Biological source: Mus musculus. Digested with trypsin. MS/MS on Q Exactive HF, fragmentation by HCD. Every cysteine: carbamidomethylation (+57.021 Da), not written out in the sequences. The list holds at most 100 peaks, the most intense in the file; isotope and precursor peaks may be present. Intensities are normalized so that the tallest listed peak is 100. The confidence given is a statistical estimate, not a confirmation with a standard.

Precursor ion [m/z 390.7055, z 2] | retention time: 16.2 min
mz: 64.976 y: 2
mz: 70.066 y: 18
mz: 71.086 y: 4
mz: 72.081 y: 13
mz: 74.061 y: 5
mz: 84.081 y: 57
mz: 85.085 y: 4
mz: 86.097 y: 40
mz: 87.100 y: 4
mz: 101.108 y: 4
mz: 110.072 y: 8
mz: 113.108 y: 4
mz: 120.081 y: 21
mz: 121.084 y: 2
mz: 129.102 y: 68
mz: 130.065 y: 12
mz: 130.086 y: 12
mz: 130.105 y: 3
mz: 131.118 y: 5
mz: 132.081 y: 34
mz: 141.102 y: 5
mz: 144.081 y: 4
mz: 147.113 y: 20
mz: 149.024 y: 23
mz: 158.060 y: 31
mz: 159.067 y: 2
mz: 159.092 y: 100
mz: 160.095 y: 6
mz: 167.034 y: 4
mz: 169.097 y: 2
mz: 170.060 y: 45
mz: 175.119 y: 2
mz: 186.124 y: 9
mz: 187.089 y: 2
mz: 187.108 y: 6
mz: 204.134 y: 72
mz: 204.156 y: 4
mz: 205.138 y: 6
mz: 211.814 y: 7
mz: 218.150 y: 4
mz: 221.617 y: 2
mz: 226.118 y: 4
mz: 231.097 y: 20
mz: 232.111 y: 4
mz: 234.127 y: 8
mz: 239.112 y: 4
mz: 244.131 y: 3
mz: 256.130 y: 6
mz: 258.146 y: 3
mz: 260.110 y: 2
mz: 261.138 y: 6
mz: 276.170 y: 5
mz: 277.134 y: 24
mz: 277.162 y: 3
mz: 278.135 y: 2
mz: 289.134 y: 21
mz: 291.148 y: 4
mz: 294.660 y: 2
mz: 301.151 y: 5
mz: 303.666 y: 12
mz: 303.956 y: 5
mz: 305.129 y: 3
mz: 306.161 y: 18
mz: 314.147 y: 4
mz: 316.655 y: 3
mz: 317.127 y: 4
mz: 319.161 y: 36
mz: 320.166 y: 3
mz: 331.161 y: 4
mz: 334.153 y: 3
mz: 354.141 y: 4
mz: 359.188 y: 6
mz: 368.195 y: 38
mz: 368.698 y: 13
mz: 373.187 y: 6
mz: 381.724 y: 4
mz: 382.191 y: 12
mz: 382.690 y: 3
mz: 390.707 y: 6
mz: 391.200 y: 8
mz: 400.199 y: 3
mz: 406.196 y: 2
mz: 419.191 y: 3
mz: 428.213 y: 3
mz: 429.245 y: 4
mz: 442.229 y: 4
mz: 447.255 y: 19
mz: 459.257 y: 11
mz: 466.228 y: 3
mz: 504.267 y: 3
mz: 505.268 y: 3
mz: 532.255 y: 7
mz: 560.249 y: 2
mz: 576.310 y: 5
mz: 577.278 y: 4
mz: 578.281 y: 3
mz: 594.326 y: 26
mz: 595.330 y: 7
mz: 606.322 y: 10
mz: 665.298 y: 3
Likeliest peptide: WFGVSGK
Assignment confidence: 0.95
Mods: none | Theoretical neutral mass: 779.3966 Da | Error: -0.2 ppm | Matched intensity: 47% | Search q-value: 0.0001 | Taxon: Mus musculus | Precursor neutral mass: 779.396 Da
Fragment matches: 147.11 y1 | 204.13 y2 | 447.26 y5 | 594.33 y6 | 334.15 b2 | 577.28 b5 | 129.10 y1-H2O | 130.09 y1-NH3 | 186.12 y2-H2O | 187.11 y2-NH3 | 429.25 y5-H2O | 576.31 y6-H2O | 306.16 a2 | 382.19 parent-NH3(2+) | 390.71 parent(2+) | 226.12 internal GVS-H2O | 244.13 internal GVS | 301.15 internal GVSG | 391.20 internal FGVS | 72.08 imm. V | 84.08 imm. K-NH3 | 101.11 imm. K | 120.08 imm. F | 159.09 imm. W | 85.09 imm. K-NH3 13C | 121.08 imm. F 13C | 130.11 y1-H2O 13C | 160.10 imm. W 13C | 205.14 y2 13C | 382.69 parent-NH3(2+) 13C | 595.33 y6 13C